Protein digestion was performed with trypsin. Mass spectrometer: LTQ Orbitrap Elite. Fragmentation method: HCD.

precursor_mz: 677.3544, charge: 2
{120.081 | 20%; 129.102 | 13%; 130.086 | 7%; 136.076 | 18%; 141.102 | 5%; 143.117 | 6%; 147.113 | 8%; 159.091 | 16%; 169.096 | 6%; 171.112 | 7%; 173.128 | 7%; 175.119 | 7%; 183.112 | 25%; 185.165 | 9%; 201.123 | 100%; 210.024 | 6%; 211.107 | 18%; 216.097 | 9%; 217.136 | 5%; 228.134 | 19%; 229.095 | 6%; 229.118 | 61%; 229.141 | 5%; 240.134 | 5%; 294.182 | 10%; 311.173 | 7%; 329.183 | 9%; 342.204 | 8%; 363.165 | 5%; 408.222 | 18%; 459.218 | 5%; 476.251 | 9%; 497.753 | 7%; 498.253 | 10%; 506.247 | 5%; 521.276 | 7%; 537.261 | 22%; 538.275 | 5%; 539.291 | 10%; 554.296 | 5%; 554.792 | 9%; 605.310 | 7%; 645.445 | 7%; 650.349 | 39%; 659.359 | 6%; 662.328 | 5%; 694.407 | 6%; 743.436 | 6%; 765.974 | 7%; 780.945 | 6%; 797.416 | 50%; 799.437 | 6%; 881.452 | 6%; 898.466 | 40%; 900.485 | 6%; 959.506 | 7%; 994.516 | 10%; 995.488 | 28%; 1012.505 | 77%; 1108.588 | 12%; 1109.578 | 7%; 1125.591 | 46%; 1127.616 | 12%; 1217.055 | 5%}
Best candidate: EVINTFLENFK, probability 0.99
PTMs: none
Elemental formula: C63H96N14O19
Intensity explained: 69%
Backbone bonds with an ion: 9 of 10
Measured neutral mass: 1352.694 Da
Stretches of unproven order: E1-V2
Explained peaks: y1 at 147.113, y2 at 294.182, y3 at 408.222, y4 at 537.261, y5 at 650.349, y6 at 797.416, y7 at 898.466, y8 at 1012.505, y9 at 1125.591, b2 at 229.118, b3 at 342.204, y1-H2O at 129.102, y1-NH3 at 130.086, y8-NH3 at 995.488, y8-H2O²⁺ at 497.753, y9-H2O²⁺ at 554.296, y9-NH3²⁺ at 554.792, b2-H2O at 211.107, b7-H2O at 799.437, a2 at 201.123, int. NT at 216.097, int. IN at 228.134, int. INT-H2O at 311.173, int. INT at 329.183, int. NTF at 363.165, int. INTF at 476.251, imm(F) at 120.081